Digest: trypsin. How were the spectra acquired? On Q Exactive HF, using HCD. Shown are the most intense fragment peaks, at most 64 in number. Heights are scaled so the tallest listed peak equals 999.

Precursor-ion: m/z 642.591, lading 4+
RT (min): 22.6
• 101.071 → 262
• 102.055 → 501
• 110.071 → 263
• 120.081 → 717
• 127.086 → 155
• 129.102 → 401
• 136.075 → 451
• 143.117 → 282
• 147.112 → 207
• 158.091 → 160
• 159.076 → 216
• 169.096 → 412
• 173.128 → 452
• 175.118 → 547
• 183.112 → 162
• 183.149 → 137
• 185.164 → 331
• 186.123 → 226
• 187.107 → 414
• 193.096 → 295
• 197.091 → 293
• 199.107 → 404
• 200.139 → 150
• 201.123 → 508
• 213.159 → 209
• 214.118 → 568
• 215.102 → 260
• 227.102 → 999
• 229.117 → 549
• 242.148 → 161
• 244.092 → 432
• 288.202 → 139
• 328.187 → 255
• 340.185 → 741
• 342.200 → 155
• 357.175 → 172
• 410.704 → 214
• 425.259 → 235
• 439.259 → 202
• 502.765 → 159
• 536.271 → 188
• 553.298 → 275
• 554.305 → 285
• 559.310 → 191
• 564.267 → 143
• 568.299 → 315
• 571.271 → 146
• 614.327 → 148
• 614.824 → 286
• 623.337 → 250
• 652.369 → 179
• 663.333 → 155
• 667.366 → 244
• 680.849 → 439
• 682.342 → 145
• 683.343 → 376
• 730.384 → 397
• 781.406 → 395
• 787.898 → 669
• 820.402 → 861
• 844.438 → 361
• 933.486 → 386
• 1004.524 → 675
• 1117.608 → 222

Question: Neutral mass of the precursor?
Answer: Taking the proton mass 1.00728 off the m/z and then multiplying by 4 gives 2566.335 Da.

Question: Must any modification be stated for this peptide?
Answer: Modifications to report: none.

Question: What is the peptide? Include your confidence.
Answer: VNPELVEVLDVDQLAIHEEHLR
Probability correct: 0.99
Other possibilities: -

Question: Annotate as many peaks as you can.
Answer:
  175.118 y1
  288.202 y2
  425.259 y3
  554.305 y4
  683.343 y5
  820.402 y6
  410.704 y6(2+)
  933.486 y7
  1004.524 y8
  502.765 y8(2+)
  1117.608 y9
  559.310 y9(2+)
  623.337 y10(2+)
  680.849 y11(2+)
  730.384 y12(2+)
  787.898 y13(2+)
  844.438 y14(2+)
  214.118 b2
  553.298 b5
  652.369 b6
  781.406 b7
  158.091 y1-NH3
  614.327 y10-H2O(2+)
  614.824 y10-NH3(2+)
  197.091 b2-NH3
  536.271 b5-NH3
  186.123 a2
  185.164 internal LV-CO
  187.107 internal DV-CO
  199.107 internal PE-CO
  201.123 internal VE-CO
  213.159 internal LV
  215.102 internal DV
  227.102 internal PE
  229.117 internal VE
  242.148 internal QL
  244.092 internal DQ
  328.187 internal VEV
  340.185 internal PEL
  342.200 internal ELV
  357.175 internal DQL
  568.299 internal PELVE
  667.366 internal PELVEV
  101.071 Imm-Q
  102.055 Imm-E
  110.071 Imm-H

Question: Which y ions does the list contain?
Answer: y1, y2, y3, y4, y5, y6, y7, y8, y9, y10, y11, y12, y13 and y14.